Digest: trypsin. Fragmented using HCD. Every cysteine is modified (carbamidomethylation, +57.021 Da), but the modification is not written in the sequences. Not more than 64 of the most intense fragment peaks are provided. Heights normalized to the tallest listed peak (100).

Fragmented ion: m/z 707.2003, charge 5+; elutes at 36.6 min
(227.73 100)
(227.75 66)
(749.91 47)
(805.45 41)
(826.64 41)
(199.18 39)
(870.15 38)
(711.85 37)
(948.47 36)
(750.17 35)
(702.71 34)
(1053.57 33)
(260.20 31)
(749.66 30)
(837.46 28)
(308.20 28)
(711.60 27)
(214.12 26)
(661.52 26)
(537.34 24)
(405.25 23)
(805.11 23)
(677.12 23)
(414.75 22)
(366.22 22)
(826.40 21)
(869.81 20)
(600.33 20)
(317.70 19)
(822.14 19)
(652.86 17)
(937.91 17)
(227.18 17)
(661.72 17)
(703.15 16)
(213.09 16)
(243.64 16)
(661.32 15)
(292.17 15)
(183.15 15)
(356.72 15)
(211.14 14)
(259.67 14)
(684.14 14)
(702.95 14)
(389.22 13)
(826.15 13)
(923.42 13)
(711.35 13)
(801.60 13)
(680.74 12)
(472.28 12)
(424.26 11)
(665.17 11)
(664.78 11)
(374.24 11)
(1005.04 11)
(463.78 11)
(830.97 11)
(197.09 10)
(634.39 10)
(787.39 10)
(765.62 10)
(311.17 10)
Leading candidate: VNPIIPPPPPPPPLPPPQHITGPKPLQDPEVQK
Posterior probability: 90%
Mods: none
Mass error: -0.1 ppm
Bond coverage: 12 of 32
Precursor neutral mass: 3530.965 Da
Order not shown by the fragments: V1-N2, P12-L14, P16-D28, P29-E30, V31-K33
Assignments: {"805.45": "y22+++ isotope", "870.15": "y24+++ isotope", "702.71": "y19+++", "837.46": "y23+++", "308.20": "internal IPP", "214.12": "b2+", "537.34": "b5+", "405.25": "internal IPPP", "805.11": "y22+++", "826.40": "y7-NH3+", "869.81": "y24+++", "600.33": "y5+", "292.17": "internal PPP", "389.22": "internal PPPP", "424.26": "b4+", "374.24": "y3+", "1005.04": "y18++", "197.09": "b2-NH3+", "634.39": "b6+", "311.17": "b3+"}